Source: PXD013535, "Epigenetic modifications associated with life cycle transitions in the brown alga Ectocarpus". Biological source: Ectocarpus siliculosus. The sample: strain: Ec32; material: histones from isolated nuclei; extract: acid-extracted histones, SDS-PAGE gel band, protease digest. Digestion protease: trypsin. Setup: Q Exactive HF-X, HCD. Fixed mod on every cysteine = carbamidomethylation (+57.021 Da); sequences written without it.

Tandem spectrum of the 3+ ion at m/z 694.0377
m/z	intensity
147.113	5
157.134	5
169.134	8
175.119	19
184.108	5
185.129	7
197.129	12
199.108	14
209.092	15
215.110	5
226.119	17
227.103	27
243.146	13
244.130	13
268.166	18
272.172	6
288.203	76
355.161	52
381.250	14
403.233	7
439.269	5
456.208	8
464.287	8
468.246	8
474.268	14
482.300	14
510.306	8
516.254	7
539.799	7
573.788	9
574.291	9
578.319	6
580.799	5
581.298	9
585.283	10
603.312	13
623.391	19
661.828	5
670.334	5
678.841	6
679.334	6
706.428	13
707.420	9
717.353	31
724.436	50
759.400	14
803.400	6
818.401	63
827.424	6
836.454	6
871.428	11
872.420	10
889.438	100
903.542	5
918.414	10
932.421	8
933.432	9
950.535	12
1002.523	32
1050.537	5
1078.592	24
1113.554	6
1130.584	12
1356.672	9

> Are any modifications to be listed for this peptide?
No, none to report.

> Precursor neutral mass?
In daltons, 2079.091, from (m/z − 1.00728) × 3.

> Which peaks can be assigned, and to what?
175.12: y1 +R
288.20: y2 +I
403.23: y3 +D
474.27: y4 +A
603.31: y5 +E
717.35: y6 +N
818.40: y7 +T
889.44: y8 +A
1002.52: y9 +I
1130.58: y10 +Q
1356.67: y12 +PE
678.84: y12++
243.15: b2 +NK
439.27: b4 +PV
510.31: b5 +A
623.39: b6 +L
724.44: b7 +T
950.54: b9 +PE
1078.59: b10 +Q
539.80: b10++
871.43: y8-H2O
872.42: y8-NH3
1113.55: y10-NH3
670.33: y12-NH3++
226.12: b2-NH3
706.43: b7-H2O
707.42: b7-NH3
157.13: int(AL-CO)
169.13: int(PV-CO)
185.13: int(AL)
197.13: int(PV)
199.11: int(TP)
209.09: int(PE-H2O)
227.10: int(PE)
268.17: int(PVA)
355.16: int(PEQ)
381.25: int(PVAL)
456.21: int(TPEQ)
468.25: int(PEQI)
482.30: int(PVALT)

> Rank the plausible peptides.
NKPVALTPEQIATNEADIR (0.99)

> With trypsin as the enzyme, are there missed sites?
Missed sites: 0.

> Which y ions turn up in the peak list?
y1, y2, y3, y4, y5, y6, y7, y8, y9, y10 and y12.

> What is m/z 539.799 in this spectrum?
It is b10++ at m/z 539.799: the first 10 residues (NKPVALTPEQ), charge 2+.

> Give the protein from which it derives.
Uncharacterized protein (Esi_0256_0031, D7FTS0), residues 293 to 311.